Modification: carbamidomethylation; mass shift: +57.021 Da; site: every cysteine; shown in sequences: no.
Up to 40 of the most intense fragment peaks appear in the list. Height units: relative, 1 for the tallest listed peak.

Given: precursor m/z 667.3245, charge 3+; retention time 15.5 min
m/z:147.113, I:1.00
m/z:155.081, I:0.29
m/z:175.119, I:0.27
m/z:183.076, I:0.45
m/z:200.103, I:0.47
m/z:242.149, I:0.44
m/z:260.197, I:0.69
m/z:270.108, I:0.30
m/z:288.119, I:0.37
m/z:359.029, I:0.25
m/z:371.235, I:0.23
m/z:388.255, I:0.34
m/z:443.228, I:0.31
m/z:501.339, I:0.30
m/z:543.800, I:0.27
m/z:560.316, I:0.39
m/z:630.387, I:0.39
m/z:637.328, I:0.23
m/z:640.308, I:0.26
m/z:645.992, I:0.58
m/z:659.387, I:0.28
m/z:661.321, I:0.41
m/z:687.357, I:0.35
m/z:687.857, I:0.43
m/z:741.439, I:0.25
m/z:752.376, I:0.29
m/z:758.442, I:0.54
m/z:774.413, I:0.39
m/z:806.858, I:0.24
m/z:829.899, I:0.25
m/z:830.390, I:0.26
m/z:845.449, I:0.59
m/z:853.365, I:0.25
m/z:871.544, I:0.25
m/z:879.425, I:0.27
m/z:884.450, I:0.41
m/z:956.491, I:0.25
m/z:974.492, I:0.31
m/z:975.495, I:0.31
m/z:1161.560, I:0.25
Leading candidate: AQKDEEKM[Oxidation]EIQEIQLK, carrying an aluminium ion in place of three protons (+23.958 Da) at an undetermined site - strong, 90%
Protein: Tropomyosin alpha-1 chain (TPM1, P09493) | Residues: 134-149 | Protein's organism: Homo sapiens | Precursor neutral mass: 1998.952 Da
What each peak is:
147.113,y1
183.076,b2-NH3
200.103,b2
260.197,y2
388.255,y3
443.228,b4
501.339,y4
630.387,y5
645.992,prec-CH4SO+++
661.321,prec-H2O+++
758.442,y6
806.858,b13++
853.365,b7

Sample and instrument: Species sampled: Homo sapiens. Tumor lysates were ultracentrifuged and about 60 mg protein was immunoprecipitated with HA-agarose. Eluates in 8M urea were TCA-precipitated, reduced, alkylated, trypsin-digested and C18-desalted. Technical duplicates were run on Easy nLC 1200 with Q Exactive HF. Conditions of this sample: material: cell-derived xenograft tumor; extract: HA-agarose immunoprecipitate, tryptic digest. The protease here was trypsin. The instrument in this experiment was Q Exactive HF; ions were fragmented by HCD.